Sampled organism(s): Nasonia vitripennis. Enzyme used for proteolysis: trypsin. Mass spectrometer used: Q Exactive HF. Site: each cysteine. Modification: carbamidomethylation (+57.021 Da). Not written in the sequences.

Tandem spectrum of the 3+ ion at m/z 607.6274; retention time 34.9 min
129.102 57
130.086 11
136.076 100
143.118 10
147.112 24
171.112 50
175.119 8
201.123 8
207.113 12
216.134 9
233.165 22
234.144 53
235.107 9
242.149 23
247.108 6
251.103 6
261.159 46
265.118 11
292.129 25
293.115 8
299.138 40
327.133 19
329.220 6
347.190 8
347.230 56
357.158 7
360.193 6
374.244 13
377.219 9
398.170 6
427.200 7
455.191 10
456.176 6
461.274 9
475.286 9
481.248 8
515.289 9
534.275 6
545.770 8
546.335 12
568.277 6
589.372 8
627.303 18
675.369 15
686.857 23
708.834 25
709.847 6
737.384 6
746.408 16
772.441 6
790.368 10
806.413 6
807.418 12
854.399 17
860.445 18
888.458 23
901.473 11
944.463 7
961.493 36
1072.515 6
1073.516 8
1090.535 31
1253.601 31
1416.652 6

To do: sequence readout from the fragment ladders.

The precursor's neutral mass is 1819.860 Da, given m/z 607.6274 and charge 3+.

With water plus a proton (19.018) as the starting point, the y ladder from the C-terminus reads:
y1 147.112: +128.094 = K
y3 347.190: +200.078 = a gap, perhaps A + E
y4 475.286: +128.096 = K
y6 675.369: +200.083 = a gap, perhaps A + E
y7 746.408: +71.039 = A
y8 860.445: +114.037 = N
y9 961.493: +101.048 = T
y10 1090.535: +129.042 = E
y11 1253.601: +163.066 = Y
y12 1416.652: +163.051 = Y
Taking the last y ion from MH+ leaves 404.22 = a gap that this step does not resolve

Reading the b ions from the N-terminus, with a proton (1.007) as the start:
b2 171.112: +170.105 = a gap, perhaps A + V, or G + L/I
b3 242.149: +71.037 = A
b5 568.277: +326.128 = tentatively Y + Y

Joining the ladders at b 242.149 and y 1416.652: 163.07 = Y

So far the sequence reads {170.105}AYYYETNA{200.083}K{200.078}K, with masses in place of the unread parts.

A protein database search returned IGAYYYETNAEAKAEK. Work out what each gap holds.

170.105: IG, 170.106 by calculation
200.083: EA, 200.080 by calculation
200.078: AE, 200.080 by calculation
The whole peptide comes to 1819.863 Da, against 1819.860 measured.

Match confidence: 0.99
Labelled peaks:
immonium Y	136.076
y1-H2O+	129.102
b2+	171.112
internal YY-CO	299.138
y9+	961.493
y11+	1253.601
y10+	1090.535
internal GAY	292.129
y12++	708.834
y1+	147.112
b3+	242.149
internal YY	327.133
y11++	627.303
y8+	860.445
y15++	854.399
y7+	746.408
y6+	675.369
internal AY-CO	207.113
y1-NH3+	130.086
internal YE-CO	265.118
a2+	143.118
y13++	790.368
internal GAYY	455.191
internal AY	235.107
y4+	475.286
y3+	347.190
y9++	481.248
internal YE	293.115
y10-NH3+	1073.516
y10++	545.770
y9-NH3+	944.463
internal AYY	398.170
b5+	568.277
y12+	1416.652
internal YYE	456.176
y10-H2O+	1072.515